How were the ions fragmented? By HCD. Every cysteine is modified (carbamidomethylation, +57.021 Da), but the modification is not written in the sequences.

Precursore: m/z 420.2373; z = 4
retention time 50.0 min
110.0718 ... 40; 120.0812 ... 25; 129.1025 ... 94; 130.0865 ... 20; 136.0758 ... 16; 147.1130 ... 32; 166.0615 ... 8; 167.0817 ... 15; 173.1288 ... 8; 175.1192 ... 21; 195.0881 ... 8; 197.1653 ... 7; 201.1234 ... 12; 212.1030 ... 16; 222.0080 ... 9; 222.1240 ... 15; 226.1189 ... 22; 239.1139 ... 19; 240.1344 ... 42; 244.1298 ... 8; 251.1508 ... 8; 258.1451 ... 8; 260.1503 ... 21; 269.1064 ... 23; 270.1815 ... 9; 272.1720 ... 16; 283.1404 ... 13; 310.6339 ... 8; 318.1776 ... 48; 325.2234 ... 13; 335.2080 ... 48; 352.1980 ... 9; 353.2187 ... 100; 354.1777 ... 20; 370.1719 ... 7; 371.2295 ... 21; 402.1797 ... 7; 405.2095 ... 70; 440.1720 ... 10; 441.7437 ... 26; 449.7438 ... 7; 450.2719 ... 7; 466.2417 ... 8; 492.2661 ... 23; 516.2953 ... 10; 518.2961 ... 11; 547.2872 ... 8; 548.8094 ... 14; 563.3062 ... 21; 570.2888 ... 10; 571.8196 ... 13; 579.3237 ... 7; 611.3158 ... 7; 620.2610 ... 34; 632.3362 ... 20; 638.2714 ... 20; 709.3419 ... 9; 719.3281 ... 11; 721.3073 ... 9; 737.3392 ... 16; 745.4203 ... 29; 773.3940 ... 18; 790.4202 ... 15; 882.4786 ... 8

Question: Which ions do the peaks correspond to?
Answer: 147.1130: y1; 318.1776: y3; 405.2095: y4; 518.2961: y5; 632.3362: y6; 745.4203: y7; 882.4786: y8; 441.7437: y8^2; 492.2661: y9^2; 548.8094: y10^2; 258.1451: b2; 371.2295: b3; 129.1025: y1-H2O; 130.0865: y1-NH3; 244.1298: y2-NH3; 240.1344: b2-H2O; 353.2187: b3-H2O; 450.2719: b4-H2O; 571.8196: b10-H2O^2; 173.1288: internal LS-CO; 201.1234: internal LS; 212.1030: internal PN; 239.1139: internal TH; 251.1508: internal HL; 352.1980: internal LTH; 466.2417: internal NLTH; 110.0718: imm(H)

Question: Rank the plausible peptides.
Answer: EKLPNLTHLNLSGNK
Posterior probability: 99%

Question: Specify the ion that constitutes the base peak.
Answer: You are looking at b3-H2O at m/z 353.2187, which corresponds to the first 3 residues (EKL), charge 1+ after loss of water.

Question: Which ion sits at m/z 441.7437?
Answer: The m/z 441.7437 peak is y8^2, meaning the last 8 residues (HLNLSGNK), charge 2+.

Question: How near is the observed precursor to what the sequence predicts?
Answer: The error is -0.5 ppm, given a calculated m/z of 420.2375.

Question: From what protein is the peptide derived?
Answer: Acidic leucine-rich nuclear phosphoprotein 32 family member B (ANP32B, Q92688), residues 85 to 99.